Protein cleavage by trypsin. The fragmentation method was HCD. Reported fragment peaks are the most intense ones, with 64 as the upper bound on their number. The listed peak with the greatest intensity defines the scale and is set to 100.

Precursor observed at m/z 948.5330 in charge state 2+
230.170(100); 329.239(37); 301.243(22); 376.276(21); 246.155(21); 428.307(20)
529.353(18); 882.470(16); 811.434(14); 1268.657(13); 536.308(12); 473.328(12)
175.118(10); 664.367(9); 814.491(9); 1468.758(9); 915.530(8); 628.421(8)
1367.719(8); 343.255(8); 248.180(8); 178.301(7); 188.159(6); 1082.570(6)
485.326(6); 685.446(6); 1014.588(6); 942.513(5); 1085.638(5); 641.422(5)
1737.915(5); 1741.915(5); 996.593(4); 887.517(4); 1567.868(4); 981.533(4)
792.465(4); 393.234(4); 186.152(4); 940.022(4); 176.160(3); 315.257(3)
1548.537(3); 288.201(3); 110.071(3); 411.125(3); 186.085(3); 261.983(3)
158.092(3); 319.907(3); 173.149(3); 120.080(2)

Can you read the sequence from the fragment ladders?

The precursor ion (m/z 948.5330, charge 2+) has a neutral mass of 1895.051 Da.

y ions, from the C-terminus, starting at water plus a proton (19.018):
y1 376.276: +357.258 = K(+229.16)
y2 536.308: +160.032 = C(+57.02)
y3 664.367: +128.059 = Q
y4 811.434: +147.067 = F
y5 882.470: +71.036 = A
y6 981.533: +99.063 = V
y7 1082.570: +101.037 = T
y ion 1367.719: +285.149 = maybe E + R, or V + W; order not shown
y ion 1468.758: +101.039 = T
Gap between the last y ion and the whole peptide (MH+): 427.30 = a gap consistent with V + V, after taking off the terminal +229.16

Beginning at a proton (1.007), read the b ions from the N-terminus:
b1 329.239: +328.232 = V with the terminal +229.16
b2 428.307: +99.068 = V
b3 529.353: +101.046 = T
b4 628.421: +99.068 = V
b5 685.446: +57.025 = G
b6 814.491: +129.045 = E
b7 915.530: +101.039 = T
b8 1014.588: +99.058 = V
b9 1085.638: +71.050 = A

Peptide match (+229.16)-VVTVGETVAFQC(+57.02)K(+229.16); calc. mass 1895.059 Da.

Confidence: confident, 99%
Fragment annotation: [(120.080, "imm. F"), (230.170, "tag ion"), (301.243, "a1"), (329.239, "b1"), (376.276, "y1"), (428.307, "b2"), (529.353, "b3"), (536.308, "y2"), (628.421, "b4"), (664.367, "y3"), (685.446, "b5"), (811.434, "y4"), (814.491, "b6"), (882.470, "y5"), (915.530, "b7"), (940.022, "parent-17^2"), (981.533, "y6"), (996.593, "b8-18"), (1014.588, "b8"), (1082.570, "y7"), (1085.638, "b9"), (1268.657, "y9"), (1367.719, "y10"), (1468.758, "y11")]